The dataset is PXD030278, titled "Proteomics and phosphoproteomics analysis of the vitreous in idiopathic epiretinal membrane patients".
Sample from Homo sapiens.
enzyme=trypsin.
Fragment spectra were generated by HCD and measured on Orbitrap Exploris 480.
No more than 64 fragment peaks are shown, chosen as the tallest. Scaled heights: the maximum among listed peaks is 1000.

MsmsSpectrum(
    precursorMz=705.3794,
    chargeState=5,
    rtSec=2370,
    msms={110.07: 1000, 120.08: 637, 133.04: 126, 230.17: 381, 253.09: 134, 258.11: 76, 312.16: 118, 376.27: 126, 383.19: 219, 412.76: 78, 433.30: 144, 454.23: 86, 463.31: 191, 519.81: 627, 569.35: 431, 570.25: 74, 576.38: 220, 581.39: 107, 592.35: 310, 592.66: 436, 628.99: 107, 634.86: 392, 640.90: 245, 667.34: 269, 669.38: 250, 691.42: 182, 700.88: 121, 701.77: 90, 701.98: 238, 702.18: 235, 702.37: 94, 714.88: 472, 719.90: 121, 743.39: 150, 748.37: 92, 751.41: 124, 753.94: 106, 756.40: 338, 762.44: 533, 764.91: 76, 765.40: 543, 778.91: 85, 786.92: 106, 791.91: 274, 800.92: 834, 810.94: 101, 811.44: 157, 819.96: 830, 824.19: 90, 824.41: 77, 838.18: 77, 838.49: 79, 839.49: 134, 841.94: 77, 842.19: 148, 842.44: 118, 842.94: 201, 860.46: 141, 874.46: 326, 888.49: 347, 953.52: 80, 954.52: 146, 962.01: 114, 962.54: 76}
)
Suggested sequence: (+229.16)-LVRPEVDVMC(+57.02)TAFHDNEE(+57.02)TFLK(+229.16)K(+229.16) (tentative) or (+229.16)-LVRPEVDVMC(+57.02)TAFHDNE(+57.02)ETFLK(+229.16)K(+229.16) (doubtful) or (+229.16)-LVRPEVDVMC(+57.02)TAFH(+57.02)DNEETFLK(+229.16)K(+229.16) (doubtful)
The peaks do not settle the modification site.
Measured neutral mass: 3521.861 Da
Fragment matches under the best match: 376.27 [y1]; 640.90 [y6++]; 762.44 [y8++]; 819.96 [y9++]; 888.49 [y10++]; 592.66 [y10+++]; 412.76 [b5++]; 519.81 [b7++]; 569.35 [b8++]; 634.86 [b9++]; 714.88 [b10++]; 765.40 [b11++]; 800.92 [b12++]; 874.46 [b13++]; 628.99 [b14+++]; 667.34 [b15+++]; 748.37 [b17+++]; 753.94 [y8-NH3++]; 811.44 [y9-NH3++]; 581.39 [b3-NH3]; 756.40 [b11-H2O++]; 791.91 [b12-H2O++]; 701.98 [parent-NH3^5]; 253.09 [internal HD]; 110.07 [immonium H]; 120.08 [immonium F]; 133.04 [immonium C(cam)]; 230.17 [cleaved tag]; 702.18 [parent-NH3^5 M+1]; 702.37 [parent-NH3^5 M+2]